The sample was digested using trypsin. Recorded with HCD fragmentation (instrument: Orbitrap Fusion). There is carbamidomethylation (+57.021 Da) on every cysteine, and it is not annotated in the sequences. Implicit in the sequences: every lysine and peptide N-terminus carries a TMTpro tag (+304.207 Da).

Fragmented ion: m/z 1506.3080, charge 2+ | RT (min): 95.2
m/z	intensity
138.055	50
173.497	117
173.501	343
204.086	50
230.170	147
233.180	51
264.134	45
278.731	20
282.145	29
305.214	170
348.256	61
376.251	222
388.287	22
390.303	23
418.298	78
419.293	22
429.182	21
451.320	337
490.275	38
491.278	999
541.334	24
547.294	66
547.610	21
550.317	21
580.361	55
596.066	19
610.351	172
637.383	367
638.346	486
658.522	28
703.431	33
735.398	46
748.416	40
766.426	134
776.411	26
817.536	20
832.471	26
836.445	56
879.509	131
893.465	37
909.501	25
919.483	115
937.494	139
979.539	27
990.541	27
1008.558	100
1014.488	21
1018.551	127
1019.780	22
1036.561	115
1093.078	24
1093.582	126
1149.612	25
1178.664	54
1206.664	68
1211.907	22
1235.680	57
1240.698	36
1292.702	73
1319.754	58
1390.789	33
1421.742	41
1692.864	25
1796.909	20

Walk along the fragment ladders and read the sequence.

The precursor at m/z 1506.3080, charge 2+, has a neutral mass of 3010.601 Da.

y ladder, starting at 19.018 for water plus a proton, read from the C-terminus:
y1 451.320: +432.302 = K(+304.21)
y2 580.361: +129.041 = E
y3 637.383: +57.022 = G
y4 766.426: +129.043 = E
y5 879.509: +113.083 = L/I
y6 1008.558: +129.049 = E
y8 1178.664: +170.106 = a gap consistent with A + V, or G + L/I
y9 1235.680: +57.016 = G
y10 1292.702: +57.022 = G
y11 1421.742: +129.040 = E
y(n) 1692.864: +271.122 = a gap consistent with D + R
Subtracting the last y ion from MH+: 1318.74 = a gap of unknown composition

b ions in order from the N-terminus, measured from a proton (1.007):
b1 376.251: +375.244 = A with the terminal +304.21
b2 491.278: +115.027 = D
b3 638.346: +147.068 = F
b4 735.398: +97.052 = P
b5 836.445: +101.047 = T
b6 937.494: +101.049 = T
b7 1036.561: +99.067 = V
b8 1093.582: +57.021 = G
b9 1206.664: +113.082 = L/I
b10 1319.754: +113.090 = L/I
b11 1390.789: +71.035 = A

Across the two ladders, b 1390.789 to the complement of y 1421.742: 200.09 = a gap consistent with A + E

Partial sequence: ADFPTTVGLLA<gap 200.09>EGG<gap 170.106>ELEGEK. L is written for L/I.

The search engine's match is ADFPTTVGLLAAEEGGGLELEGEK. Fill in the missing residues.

200.09: AE, 200.080 by calculation
170.106: GL, 170.106 by calculation
Whole peptide: calculated 3010.600 Da, measured 3010.601.

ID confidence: 99%
Assigned peaks: b2 at 491.278 | b3 at 638.346 | y3 at 637.383 | y1 at 451.320 | b1 at 376.251 | a3 at 610.351 | cleaved tag at 305.214 | b6 at 937.494 | y4 at 766.426 | y5 at 879.509 | b7-H2O at 1018.551 | b8 at 1093.582 | b7 at 1036.561 | b6-H2O at 919.483 | y6 at 1008.558 | y10 at 1292.702 | b9 at 1206.664 | a1 at 348.256 | b10 at 1319.754 | y9 at 1235.680 | b5 at 836.445 | y2 at 580.361 | y8 at 1178.664 | b4 at 735.398 | y11 at 1421.742 | y4-H2O at 748.416 | b11 at 1390.789 | y6-H2O at 990.541 | y14 at 1692.864 | a6 at 909.501